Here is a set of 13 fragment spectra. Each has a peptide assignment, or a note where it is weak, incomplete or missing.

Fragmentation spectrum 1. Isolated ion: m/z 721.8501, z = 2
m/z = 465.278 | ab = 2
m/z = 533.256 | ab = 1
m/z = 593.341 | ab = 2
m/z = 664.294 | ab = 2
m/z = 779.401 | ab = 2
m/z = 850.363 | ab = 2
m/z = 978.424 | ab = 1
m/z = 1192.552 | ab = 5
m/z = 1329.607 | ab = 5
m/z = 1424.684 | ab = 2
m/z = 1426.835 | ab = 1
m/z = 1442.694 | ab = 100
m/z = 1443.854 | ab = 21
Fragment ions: y4 (533.256); y5 (664.294); y7 (850.363); y8 (978.424); y9 (1192.552); y10 (1329.607); b3 (465.278); b4 (593.341); b6 (779.401); parent (1442.694)
Peptide call: LHK[hydroxyisobutyryl]QADMQEEK
ID confidence: low, 40%
Not ruled out: other (low, 60%)

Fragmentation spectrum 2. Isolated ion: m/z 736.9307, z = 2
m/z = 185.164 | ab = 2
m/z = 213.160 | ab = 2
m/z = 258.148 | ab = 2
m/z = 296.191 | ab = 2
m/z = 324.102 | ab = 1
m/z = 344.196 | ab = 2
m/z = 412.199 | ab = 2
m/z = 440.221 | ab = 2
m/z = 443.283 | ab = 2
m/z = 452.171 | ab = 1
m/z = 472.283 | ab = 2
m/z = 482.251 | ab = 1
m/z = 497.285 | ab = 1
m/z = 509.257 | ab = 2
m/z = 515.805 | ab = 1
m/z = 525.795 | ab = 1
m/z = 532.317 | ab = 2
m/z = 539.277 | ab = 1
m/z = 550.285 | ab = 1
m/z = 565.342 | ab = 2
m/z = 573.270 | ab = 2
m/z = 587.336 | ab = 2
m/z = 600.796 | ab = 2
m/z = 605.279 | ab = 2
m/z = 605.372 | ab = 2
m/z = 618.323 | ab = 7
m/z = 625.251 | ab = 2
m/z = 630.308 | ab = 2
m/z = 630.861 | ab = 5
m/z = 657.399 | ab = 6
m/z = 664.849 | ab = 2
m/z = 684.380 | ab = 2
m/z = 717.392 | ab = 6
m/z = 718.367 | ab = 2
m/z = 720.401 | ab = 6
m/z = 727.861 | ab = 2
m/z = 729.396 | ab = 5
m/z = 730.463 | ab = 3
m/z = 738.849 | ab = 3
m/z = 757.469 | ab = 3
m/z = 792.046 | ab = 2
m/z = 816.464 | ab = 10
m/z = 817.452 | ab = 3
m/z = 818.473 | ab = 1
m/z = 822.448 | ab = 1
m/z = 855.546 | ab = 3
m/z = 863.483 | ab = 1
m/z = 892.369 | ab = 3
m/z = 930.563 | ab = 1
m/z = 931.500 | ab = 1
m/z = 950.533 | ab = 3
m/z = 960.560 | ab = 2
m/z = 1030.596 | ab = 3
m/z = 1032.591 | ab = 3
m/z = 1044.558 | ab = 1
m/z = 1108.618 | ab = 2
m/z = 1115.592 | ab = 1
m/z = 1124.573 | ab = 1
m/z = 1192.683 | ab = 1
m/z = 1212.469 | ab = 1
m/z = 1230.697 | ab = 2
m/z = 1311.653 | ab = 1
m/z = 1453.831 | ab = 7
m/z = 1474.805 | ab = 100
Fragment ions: y5 (618.323); y6 (717.392); y7 (816.464); y8 (1030.596); y8²⁺ (515.805); y9²⁺ (565.342); y10²⁺ (630.861); b2 (213.160); b3 (344.196); b5 (657.399); b7 (855.546); a2 (185.164)
Peptide call: LVMVK[hydroxyisobutyryl]VVPTC[Carbamidomethyl]LK
ID confidence: fairly high, 90%

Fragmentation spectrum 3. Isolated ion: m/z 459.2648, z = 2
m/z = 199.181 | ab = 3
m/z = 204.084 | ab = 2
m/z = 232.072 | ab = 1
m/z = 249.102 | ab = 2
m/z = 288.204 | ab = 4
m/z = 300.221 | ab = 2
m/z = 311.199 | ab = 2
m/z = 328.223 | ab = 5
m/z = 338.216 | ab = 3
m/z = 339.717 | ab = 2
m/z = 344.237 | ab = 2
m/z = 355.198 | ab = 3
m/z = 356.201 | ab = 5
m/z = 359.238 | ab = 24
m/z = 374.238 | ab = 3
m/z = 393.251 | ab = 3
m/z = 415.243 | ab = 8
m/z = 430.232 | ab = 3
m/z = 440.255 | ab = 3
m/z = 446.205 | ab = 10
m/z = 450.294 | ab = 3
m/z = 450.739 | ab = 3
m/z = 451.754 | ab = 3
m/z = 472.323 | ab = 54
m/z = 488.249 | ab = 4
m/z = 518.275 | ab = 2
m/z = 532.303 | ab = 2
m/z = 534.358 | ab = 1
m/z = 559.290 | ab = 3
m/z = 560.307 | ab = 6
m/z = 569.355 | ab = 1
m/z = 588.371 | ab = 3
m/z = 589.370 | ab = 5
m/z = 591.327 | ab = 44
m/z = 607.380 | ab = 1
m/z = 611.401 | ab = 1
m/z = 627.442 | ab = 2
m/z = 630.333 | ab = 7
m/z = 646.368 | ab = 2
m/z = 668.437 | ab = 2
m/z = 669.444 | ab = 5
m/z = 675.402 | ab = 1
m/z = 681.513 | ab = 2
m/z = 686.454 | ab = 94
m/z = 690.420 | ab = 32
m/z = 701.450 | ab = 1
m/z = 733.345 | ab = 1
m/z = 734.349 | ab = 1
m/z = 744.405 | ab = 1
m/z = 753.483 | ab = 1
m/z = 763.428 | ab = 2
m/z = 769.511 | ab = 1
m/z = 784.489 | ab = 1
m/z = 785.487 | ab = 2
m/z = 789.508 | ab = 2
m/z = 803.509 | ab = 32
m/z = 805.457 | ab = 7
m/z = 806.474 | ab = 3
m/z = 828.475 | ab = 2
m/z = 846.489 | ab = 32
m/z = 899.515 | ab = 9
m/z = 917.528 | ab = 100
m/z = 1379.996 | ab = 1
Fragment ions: y2 (288.204); y3 (359.238); y4 (472.323); y5 (686.454); y6 (846.489); b2 (232.072); b3 (446.205); b4 (559.290); b5 (630.333); K[hydroxyisobutyryl]L internal (328.223); C[Carbamidomethyl]K[hydroxyisobutyryl]L internal (488.249)
Peptide call: AC[Carbamidomethyl]K[hydroxyisobutyryl]LAIR
ID confidence: fairly high, 90%

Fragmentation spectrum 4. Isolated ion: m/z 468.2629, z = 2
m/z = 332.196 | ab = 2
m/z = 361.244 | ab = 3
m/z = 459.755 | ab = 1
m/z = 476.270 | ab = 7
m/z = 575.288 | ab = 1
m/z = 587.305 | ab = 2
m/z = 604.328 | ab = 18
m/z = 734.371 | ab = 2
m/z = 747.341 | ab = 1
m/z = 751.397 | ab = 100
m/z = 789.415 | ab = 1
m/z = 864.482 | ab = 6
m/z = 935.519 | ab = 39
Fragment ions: y2 (361.244); y3 (476.270); y4 (604.328); y5 (751.397); y6 (864.482); b3 (332.196); b5 (575.288); b6 (789.415); y4-NH3 (587.305); y5-NH3 (734.371); parent-NH3²⁺ (459.755); parent (935.519)
Peptide call: AIFQDK[hydroxyisobutyryl]K
ID confidence: fairly high, 90%

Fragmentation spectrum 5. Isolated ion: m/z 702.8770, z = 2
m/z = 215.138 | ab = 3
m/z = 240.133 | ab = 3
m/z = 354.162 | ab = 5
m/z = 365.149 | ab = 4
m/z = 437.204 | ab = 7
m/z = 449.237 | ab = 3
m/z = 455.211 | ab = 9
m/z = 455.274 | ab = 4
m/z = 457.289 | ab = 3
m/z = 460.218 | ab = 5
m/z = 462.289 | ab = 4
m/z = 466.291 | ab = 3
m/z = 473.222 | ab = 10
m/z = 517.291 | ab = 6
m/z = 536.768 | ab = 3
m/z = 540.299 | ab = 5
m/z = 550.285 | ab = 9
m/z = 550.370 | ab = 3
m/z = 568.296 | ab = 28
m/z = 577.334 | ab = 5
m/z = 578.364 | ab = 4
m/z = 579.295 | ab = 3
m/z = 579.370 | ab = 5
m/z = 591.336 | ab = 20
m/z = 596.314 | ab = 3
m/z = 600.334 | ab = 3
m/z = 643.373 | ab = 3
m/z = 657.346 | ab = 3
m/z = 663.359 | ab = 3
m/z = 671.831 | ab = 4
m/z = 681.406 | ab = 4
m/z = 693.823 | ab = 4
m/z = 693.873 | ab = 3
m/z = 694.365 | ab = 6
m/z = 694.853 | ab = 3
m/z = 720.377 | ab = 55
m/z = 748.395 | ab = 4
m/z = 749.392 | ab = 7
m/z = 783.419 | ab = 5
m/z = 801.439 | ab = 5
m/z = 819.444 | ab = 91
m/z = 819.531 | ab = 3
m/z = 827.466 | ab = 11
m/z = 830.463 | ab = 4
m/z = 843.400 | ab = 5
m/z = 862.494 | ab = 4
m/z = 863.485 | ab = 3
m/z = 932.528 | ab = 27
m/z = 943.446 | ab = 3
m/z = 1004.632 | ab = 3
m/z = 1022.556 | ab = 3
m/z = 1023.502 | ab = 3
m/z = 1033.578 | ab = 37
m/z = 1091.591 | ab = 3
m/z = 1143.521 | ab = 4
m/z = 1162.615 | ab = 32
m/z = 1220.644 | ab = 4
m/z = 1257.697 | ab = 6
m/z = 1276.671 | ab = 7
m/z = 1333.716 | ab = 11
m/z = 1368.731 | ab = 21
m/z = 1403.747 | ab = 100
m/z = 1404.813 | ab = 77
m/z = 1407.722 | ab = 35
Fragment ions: y3 (462.289); y4 (591.336); y5 (720.377); y6 (819.444); y7 (932.528); y8 (1033.578); y8²⁺ (517.291); y9 (1162.615); b4 (473.222); b9²⁺ (579.295); y6-H2O (801.439); y10-H2O (1257.697); b3-H2O (354.162); b4-H2O (455.211); b5-H2O (568.296); a2 (215.138); parent-H2O²⁺ (693.873); parent-NH3²⁺ (694.365)
Peptide call: EIETLVEEK[hydroxyisobutyryl]TK
ID confidence: medium, 70%
Not ruled out: EIETLVEEKTK[hydroxyisobutyryl] (very low, 20%)

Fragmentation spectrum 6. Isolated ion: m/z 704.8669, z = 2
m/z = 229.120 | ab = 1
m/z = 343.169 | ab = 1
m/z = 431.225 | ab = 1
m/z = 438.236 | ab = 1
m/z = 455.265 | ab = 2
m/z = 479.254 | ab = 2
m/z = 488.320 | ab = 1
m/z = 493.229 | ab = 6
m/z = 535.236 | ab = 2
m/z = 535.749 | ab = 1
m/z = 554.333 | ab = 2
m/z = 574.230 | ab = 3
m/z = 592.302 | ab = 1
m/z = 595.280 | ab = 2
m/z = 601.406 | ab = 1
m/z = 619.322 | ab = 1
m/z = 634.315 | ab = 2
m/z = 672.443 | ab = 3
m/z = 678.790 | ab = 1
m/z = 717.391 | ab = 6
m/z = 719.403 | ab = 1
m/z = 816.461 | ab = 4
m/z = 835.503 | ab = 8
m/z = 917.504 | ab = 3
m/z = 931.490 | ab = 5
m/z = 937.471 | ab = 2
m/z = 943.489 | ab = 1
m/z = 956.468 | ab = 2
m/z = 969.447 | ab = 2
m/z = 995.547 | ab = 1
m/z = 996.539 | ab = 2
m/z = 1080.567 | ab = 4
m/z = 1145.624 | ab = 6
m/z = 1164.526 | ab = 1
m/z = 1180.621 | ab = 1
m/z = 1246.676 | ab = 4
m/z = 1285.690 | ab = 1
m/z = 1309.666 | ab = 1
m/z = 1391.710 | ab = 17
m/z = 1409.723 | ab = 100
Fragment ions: y3 (488.320); y4 (601.406); y5 (672.443); y6 (835.503); y7 (995.547); y9 (1180.621); y10 (1309.666); b2 (229.120); b5 (574.230)
Peptide call: VENAC[Carbamidomethyl]YALK[hydroxyisobutyryl]VR
ID confidence: low, 40%
Not ruled out: other (low, 60%)

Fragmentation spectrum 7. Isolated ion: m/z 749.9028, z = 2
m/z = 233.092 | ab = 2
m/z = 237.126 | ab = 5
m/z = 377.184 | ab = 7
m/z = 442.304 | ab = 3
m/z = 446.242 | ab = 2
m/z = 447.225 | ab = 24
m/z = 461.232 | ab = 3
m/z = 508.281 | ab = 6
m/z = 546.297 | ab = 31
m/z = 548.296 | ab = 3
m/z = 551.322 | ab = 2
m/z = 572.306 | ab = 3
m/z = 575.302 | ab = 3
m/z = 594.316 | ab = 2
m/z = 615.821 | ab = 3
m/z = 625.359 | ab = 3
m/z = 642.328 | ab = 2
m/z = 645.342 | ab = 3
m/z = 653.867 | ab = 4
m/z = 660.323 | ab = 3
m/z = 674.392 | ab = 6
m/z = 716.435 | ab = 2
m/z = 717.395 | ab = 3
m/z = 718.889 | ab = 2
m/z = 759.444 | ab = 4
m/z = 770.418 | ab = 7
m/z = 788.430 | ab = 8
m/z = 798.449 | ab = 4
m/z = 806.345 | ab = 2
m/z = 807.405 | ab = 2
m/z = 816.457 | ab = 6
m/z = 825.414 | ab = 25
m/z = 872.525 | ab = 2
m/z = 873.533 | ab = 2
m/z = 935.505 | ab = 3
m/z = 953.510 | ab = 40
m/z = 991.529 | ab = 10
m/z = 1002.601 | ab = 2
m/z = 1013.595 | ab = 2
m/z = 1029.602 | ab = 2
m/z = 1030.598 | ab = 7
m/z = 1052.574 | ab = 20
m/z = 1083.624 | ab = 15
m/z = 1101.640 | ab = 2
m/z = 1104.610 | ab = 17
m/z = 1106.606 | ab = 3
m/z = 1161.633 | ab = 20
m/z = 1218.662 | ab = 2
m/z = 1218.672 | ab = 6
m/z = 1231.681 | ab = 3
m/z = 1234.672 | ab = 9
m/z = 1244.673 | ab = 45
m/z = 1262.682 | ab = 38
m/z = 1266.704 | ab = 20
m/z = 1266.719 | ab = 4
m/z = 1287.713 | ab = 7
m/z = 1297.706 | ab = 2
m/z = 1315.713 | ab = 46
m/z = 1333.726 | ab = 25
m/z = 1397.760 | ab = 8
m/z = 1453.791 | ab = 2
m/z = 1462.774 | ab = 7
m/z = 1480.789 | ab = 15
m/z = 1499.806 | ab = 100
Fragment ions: y2 (237.126); y5 (508.281); y8 (825.414); y9 (953.510); y10 (1052.574); y11 (1266.704); y12 (1397.760); b2 (233.092); b3 (447.225); b4 (546.297); b5 (674.392); b8 (991.529); b9 (1104.610); b10 (1161.633); b11 (1262.682); b12 (1333.726); y4-H2O (377.184); y8-H2O (807.405); y9-H2O (935.505); b10-H2O²⁺ (572.306); b11-H2O (1244.673); b12-H2O (1315.713); K[hydroxyisobutyryl]VK internal (442.304); KPGY internal (446.242)
Peptide call: TMK[hydroxyisobutyryl]VKPGYLGTAF
ID confidence: fairly high, 90%

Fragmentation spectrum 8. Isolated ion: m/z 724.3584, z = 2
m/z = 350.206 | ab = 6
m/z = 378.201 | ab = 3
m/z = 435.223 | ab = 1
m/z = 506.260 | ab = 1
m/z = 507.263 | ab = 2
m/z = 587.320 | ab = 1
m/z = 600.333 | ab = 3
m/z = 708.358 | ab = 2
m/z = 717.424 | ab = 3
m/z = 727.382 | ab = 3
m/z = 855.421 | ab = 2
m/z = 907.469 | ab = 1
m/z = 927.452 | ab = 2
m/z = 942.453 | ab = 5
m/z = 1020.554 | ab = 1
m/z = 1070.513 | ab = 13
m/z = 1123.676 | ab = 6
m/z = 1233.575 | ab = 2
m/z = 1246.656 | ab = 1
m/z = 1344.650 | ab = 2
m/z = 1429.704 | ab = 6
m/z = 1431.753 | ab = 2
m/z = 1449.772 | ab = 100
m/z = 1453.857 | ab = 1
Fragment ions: y6 (708.358); y7 (855.421); y8 (942.453); y10 (1070.513); y11 (1233.575); b2 (378.201); b3 (435.223); b4 (506.260); a2 (350.206)
Peptide call: K[hydroxyisobutyryl]YGASFGEFIDK
ID confidence: fairly high, 90%

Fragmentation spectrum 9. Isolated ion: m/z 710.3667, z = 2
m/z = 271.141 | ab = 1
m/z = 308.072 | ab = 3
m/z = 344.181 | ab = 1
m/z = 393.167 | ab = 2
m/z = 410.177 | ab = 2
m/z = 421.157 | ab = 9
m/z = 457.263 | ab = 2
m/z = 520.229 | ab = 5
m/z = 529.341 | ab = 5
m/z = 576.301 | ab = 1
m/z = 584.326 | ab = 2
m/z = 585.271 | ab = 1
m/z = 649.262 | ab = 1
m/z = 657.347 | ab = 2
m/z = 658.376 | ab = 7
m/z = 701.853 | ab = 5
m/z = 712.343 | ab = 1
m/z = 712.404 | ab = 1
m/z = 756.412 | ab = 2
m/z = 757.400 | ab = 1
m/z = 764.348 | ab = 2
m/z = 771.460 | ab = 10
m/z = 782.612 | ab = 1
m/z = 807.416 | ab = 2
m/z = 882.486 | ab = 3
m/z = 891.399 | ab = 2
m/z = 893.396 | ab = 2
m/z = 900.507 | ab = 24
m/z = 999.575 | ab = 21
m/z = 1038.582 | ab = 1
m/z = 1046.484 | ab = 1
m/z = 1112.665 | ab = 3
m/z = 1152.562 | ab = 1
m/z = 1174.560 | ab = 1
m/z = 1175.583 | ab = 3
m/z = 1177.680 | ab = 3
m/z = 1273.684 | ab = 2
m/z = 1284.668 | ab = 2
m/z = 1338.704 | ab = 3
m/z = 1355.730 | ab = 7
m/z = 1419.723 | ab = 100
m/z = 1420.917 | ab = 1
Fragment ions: y4 (529.341); y5 (658.376); y6 (771.460); y7 (900.507); y8 (999.575); y9 (1112.665); b2 (308.072); b3 (421.157); b4 (520.229); b5 (649.262); b7 (891.399); y7-H2O (882.486); b5-CH4SO (585.271); a3 (393.167); parent-NH3²⁺ (701.853); parent (1419.723); EK[hydroxyisobutyryl] internal (344.181)
Peptide call: M[Oxidation]C[Carbamidomethyl]LVEIEK[hydroxyisobutyryl]APK
ID confidence: fairly high, 85%
Not ruled out: other (very low, 15%)

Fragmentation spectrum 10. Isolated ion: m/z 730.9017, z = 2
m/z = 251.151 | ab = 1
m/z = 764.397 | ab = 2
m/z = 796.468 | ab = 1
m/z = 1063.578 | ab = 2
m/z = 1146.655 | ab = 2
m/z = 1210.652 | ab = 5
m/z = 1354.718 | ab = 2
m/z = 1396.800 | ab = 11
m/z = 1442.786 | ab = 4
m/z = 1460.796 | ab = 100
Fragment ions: y5 (764.397); y8 (1063.578); y9 (1210.652); b2 (251.151); b7 (796.468); y9-CH4SO (1146.655); parent (1460.796)
Peptide call: HLFSVLVK[hydroxyisobutyryl]EM[Oxidation]R
ID confidence: low, 40%
Not ruled out: other (low, 60%)

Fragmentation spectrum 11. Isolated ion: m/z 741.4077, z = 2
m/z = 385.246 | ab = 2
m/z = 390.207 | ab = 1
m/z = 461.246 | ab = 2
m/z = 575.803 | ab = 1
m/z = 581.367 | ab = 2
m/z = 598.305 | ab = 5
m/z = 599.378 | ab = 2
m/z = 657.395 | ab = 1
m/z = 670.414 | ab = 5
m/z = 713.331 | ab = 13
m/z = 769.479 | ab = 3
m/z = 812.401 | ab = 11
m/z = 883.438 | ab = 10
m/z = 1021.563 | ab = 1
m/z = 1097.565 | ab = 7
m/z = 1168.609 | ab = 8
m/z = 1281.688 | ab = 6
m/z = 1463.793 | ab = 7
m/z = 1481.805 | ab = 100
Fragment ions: y3 (390.207); y4 (461.246); y5 (598.305); y6 (713.331); y7 (812.401); y8 (883.438); y9 (1097.565); y10 (1168.609); y11 (1281.688); b4 (385.246); b5 (599.378); b6 (670.414); b7 (769.479); b9 (1021.563); y10-H2O²⁺ (575.803); b5-H2O (581.367); parent (1481.805)
Peptide call: SLIAK[hydroxyisobutyryl]AVDHATNR
ID confidence: fairly high, 90%

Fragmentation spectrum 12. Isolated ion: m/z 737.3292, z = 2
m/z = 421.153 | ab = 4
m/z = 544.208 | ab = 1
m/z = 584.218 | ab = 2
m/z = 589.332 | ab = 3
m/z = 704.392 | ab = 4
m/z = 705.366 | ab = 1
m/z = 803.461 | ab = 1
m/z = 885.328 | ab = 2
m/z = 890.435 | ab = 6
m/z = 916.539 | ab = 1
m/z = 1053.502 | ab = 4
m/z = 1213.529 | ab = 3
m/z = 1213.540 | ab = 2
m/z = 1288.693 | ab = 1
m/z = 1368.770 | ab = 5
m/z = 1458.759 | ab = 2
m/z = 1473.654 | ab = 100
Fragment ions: y4 (589.332); y6 (890.435); y7 (1053.502); y8 (1213.529); b3 (421.153); b4 (584.218); b6 (885.328); parent (1473.654)
Peptide call: PYC[Carbamidomethyl]YWDAEK[hydroxyisobutyryl]R
ID confidence: low, 40%
Not ruled out: other (low, 60%)

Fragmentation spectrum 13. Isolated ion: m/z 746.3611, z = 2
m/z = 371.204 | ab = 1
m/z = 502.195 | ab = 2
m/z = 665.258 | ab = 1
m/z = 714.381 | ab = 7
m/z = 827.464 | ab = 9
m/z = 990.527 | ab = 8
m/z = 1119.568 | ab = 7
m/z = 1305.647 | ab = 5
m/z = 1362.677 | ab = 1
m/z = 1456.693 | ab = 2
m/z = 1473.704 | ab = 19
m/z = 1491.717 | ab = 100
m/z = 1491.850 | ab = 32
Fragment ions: y3 (371.204); y5 (714.381); y6 (827.464); y7 (990.527); y8 (1119.568); y9 (1305.647); y10 (1362.677); b4 (502.195); b5 (665.258); parent (1491.717)
Peptide call: EGWEYLK[hydroxyisobutyryl]EHSK
ID confidence: fairly high, 85%
Not ruled out: other (very low, 15%)

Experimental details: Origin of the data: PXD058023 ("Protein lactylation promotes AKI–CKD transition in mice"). Organism of origin: Mus musculus. Kidney tissue ground in liquid nitrogen and lysed in 8 M urea with deacetylase inhibitors (NAM, TSA). Proteins reduced with DTT, alkylated with iodoacetamide and digested with trypsin. Lactyl-lysine peptides enriched, analysed by LC-MS/MS on a timsTOF Pro. Digestion: trypsin. Tandem mass spectra were obtained on timsTOF Pro. Processing: isotope clusters collapsed and converted to charge 1; other peaks left as measured.